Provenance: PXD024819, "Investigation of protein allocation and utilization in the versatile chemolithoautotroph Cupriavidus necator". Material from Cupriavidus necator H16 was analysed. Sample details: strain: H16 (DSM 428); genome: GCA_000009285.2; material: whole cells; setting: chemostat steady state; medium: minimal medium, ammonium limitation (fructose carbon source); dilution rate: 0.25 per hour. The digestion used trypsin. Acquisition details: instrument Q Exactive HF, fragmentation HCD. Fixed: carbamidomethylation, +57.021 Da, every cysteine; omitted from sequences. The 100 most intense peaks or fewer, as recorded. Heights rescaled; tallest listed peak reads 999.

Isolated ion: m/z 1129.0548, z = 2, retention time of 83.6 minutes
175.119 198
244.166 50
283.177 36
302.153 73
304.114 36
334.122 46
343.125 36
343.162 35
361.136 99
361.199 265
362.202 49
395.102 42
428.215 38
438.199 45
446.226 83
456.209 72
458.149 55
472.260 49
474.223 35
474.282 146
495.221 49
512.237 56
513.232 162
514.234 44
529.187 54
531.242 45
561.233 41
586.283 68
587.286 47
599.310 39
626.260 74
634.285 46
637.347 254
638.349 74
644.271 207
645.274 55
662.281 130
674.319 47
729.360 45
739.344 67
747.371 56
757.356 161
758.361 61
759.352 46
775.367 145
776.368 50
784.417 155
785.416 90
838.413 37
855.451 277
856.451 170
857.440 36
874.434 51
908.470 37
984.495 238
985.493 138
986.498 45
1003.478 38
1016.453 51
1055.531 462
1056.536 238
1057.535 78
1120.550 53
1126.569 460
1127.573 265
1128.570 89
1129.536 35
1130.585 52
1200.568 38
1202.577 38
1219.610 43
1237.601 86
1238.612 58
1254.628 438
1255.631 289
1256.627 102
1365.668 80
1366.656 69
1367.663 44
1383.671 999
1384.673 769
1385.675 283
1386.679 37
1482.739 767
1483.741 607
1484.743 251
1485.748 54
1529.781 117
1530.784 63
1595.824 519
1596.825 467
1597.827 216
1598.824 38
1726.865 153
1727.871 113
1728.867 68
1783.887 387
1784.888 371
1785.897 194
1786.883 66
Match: TSDGLGMLVEQAAEAFYIWR (confidence 99%)
Mods: none
Molecular formula: C102H153N25O31S
Calculated monoisotopic mass: 2256.0885 Da
Error: +2.9 ppm
Matched intensity: 89%
Neutral mass: 2256.095 Da
Annotated peaks: 175.119 y1, 302.153 internal LGM, 304.114 b3, 343.125 b4-H2O, 343.162 internal DGLG, 361.136 b4, 361.199 y2, 362.202 y2 13C, 428.215 internal VEQA, 446.226 a5, 456.209 b5-H2O, 474.223 b5, 474.282 y3, 513.232 b6-H2O, 514.234 b6-H2O 13C, 531.242 b6, 634.285 a7, 637.347 y4, 638.349 y4 13C, 644.271 b7-H2O, 645.274 b7-H2O 13C, 662.281 b7, 747.371 a8, 757.356 b8-H2O, 758.361 b8-H2O 13C, 775.367 b8, 776.368 b8 13C, 784.417 y5, 785.416 y5 13C, 855.451 y6, 856.451 y6 13C, 874.434 b9, 984.495 y7, 985.493 y7 13C, 986.498 y7 13C2, 1003.478 b10, 1055.531 y8, 1056.536 y8 13C, 1057.535 y8 13C2, 1120.550 p-NH3²⁺, 1126.569 y9, 1127.573 y9 13C, 1128.570 y9 13C2, 1202.577 b12, 1237.601 y10-NH3, 1238.612 y10-NH3 13C, 1254.628 y10, 1255.631 y10 13C, 1256.627 y10 13C2, 1365.668 y11-H2O, 1383.671 y11, 1384.673 y11 13C, 1385.675 y11 13C2, 1386.679 y11 13C3, 1482.739 y12, 1483.741 y12 13C, 1484.743 y12 13C2, 1485.748 y12 13C3, 1595.824 y13, 1596.825 y13 13C, 1597.827 y13 13C2, 1598.824 y13 13C3, 1726.865 y14, 1727.871 y14 13C, 1728.867 y14 13C2, 1783.887 y15, 1784.888 y15 13C, 1785.897 y15 13C2